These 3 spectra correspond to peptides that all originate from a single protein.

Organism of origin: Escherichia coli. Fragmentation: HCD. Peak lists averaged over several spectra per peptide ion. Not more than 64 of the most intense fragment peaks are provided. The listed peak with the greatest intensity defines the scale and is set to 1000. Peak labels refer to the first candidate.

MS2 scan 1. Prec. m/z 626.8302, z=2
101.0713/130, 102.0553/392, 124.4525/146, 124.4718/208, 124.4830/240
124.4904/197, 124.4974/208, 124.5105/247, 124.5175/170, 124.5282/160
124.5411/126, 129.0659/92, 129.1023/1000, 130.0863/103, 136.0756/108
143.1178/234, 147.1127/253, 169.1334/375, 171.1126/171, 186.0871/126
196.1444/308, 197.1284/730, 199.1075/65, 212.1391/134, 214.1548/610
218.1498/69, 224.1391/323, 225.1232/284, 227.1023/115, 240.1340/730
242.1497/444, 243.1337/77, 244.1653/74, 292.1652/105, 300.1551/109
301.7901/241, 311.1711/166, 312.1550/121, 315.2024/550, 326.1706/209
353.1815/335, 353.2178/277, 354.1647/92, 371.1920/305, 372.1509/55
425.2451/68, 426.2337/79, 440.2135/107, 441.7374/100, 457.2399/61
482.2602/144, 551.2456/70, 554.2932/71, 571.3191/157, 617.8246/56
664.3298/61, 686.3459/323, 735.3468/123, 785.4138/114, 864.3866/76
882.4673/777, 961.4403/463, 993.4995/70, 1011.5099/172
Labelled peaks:
m/z 101.07: a1
m/z 102.06: immonium E
m/z 129.10: y1-H2O
m/z 130.09: y1-NH3
m/z 147.11: y1
m/z 214.15: a2
m/z 218.15: y2
m/z 224.14: b2-H2O
m/z 225.12: b2-NH3
m/z 242.15: b2
m/z 312.16: internal PVD
m/z 315.20: y3
m/z 326.17: internal EPV
m/z 353.18: b3-H2O
m/z 354.16: b3-NH3
m/z 371.19: b3
m/z 372.15: internal DQQ
m/z 425.25: y4-H2O
m/z 426.23: y4-NH3
m/z 440.21: internal PVDQ
m/z 441.74: y8^2+
m/z 554.29: y5-NH3
m/z 571.32: y5
m/z 617.82: precursor-H2O^2+
m/z 664.33: b6-H2O
m/z 686.35: y6
m/z 785.41: y7
m/z 882.47: y8
m/z 993.50: y9-H2O
m/z 1011.51: y9
Top hit: QLEPVDQQPAK
Est. probability: 99%

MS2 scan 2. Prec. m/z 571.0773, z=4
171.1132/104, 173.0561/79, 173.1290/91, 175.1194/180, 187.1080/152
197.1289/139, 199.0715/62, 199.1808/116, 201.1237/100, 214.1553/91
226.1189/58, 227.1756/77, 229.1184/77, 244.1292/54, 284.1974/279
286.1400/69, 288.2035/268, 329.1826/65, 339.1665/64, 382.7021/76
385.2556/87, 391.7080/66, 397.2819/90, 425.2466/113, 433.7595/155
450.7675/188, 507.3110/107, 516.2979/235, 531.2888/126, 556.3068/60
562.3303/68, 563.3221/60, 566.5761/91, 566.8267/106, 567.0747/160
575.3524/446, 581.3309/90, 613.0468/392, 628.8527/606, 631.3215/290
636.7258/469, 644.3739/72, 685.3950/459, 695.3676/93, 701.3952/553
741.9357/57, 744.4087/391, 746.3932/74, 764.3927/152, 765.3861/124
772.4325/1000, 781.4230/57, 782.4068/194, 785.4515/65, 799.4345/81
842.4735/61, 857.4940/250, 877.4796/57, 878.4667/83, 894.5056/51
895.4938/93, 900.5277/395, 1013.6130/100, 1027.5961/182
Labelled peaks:
m/z 171.11: internal GL
m/z 173.06: internal DG
m/z 173.13: internal SL-CO
m/z 175.12: y1
m/z 199.18: internal LL-CO
m/z 201.12: internal SL
m/z 214.16: a2
m/z 227.18: internal LL
m/z 229.12: internal LD
m/z 244.13: internal DK
m/z 286.14: internal LDG
m/z 288.20: y2
m/z 329.18: a3
m/z 339.17: b3-H2O
m/z 391.71: b7-NH3^2+
m/z 450.77: y8^2+
m/z 507.31: y9^2+
m/z 531.29: y4
m/z 562.33: y11-H2O^2+
m/z 566.58: precursor-H2O^4+
m/z 566.83: precursor-NH3^4+
m/z 567.07: precursor-NH3^4+ isotope
m/z 581.33: b5-NH3
m/z 628.85: y12^2+
m/z 644.37: y5
m/z 685.40: y13^2+
m/z 695.37: b6-NH3
m/z 701.40: y6
m/z 741.94: y14^2+
m/z 772.43: y7
m/z 781.42: b7-H2O
m/z 782.41: b7-NH3
m/z 785.45: y15^2+
m/z 799.43: b7
m/z 842.47: y16^2+
m/z 894.51: b8-H2O
m/z 895.49: b8-NH3
m/z 900.53: y8
m/z 1013.61: y9
Top hit: QLDKLNSLLDGALKAGLNEIR
Est. probability: 99%

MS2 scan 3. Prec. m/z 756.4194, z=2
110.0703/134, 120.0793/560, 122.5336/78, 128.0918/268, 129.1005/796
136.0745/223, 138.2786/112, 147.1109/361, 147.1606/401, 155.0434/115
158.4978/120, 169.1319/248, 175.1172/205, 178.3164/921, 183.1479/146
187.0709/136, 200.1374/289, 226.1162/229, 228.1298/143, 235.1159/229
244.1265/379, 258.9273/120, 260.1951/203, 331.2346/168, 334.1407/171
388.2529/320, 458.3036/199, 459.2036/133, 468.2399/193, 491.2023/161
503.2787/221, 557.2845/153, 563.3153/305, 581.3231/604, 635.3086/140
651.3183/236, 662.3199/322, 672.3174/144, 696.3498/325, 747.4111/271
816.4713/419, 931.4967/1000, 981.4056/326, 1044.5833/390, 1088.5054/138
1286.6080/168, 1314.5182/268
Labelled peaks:
m/z 129.10: y1-H2O
m/z 147.11: y1
m/z 260.20: y2
m/z 331.23: y3
m/z 388.25: y4
m/z 468.24: b4
m/z 503.28: y5
m/z 563.32: b5-H2O
m/z 581.32: b5
m/z 696.35: b6
m/z 747.41: precursor-H2O^2+
m/z 816.47: y8
m/z 931.50: y9
m/z 1044.58: y10
Top hit: Q[-17.0265]LDKLN[+0.9840]SLLDGALK
Est. probability: 99%

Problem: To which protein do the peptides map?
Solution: Uncharacterized protein YggE (yggE, P0ADS6).

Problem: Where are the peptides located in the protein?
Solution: QLDKLNSLLDGALK (121-134), QLDKLNSLLDGALKAGLNEIR (121-141), QLEPVDQQPAK (231-241).

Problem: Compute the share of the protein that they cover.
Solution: They cover 32 of 246 residues (13%).